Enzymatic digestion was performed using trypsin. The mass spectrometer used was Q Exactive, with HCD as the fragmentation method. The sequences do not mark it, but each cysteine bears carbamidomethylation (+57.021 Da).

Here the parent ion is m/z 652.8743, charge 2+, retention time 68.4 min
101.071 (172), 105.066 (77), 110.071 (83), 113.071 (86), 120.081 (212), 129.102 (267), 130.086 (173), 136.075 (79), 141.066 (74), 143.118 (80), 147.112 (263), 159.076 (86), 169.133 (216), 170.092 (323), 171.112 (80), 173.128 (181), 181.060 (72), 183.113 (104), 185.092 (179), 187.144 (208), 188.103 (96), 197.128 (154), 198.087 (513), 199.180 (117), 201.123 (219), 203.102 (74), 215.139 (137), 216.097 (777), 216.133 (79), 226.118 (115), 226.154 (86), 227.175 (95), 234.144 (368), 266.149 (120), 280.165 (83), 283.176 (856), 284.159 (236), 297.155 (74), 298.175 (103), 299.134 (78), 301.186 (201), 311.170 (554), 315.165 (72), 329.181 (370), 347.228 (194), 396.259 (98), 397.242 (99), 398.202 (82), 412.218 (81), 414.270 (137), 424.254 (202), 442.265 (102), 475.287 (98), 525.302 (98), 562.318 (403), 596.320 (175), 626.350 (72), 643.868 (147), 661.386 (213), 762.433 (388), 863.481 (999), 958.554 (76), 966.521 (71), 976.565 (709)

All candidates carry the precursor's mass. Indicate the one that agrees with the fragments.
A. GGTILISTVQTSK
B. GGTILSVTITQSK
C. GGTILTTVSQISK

Choice C, GGTILTTVSQISK.

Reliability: 0.99
Matched peaks:
* 147.112 = y1
* 234.144 = y2
* 347.228 = y3
* 475.287 = y4
* 562.318 = y5
* 661.386 = y6
* 762.433 = y7
* 863.481 = y8
* 976.565 = y9
* 216.097 = b3
* 329.181 = b4
* 442.265 = b5
* 129.102 = y1-H2O
* 130.086 = y1-NH3
* 216.133 = y2-H2O
* 958.554 = y9-H2O
* 198.087 = b3-H2O
* 311.170 = b4-H2O
* 424.254 = b5-H2O
* 525.302 = b6-H2O
* 626.350 = b7-H2O
* 188.103 = a3
* 301.186 = a4
* 414.270 = a5
* 643.868 = prec-H2O^2+
* 141.066 = int(GT-H2O)
* 159.076 = int(GT)
* 173.128 = int(TV-CO)
* 183.113 = int(TV-H2O)
* 185.092 = int(TT-H2O)
* 187.144 = int(TI-CO)
* 197.128 = int(TI-H2O)
* 199.180 = int(IL-CO)
* 201.123 = int(TV)
* 203.102 = int(TT)
* 215.139 = int(TI)
* 227.175 = int(IL)
* 297.155 = int(VSQ-H2O)
* 315.165 = int(VSQ)
* 101.071 = immonium Q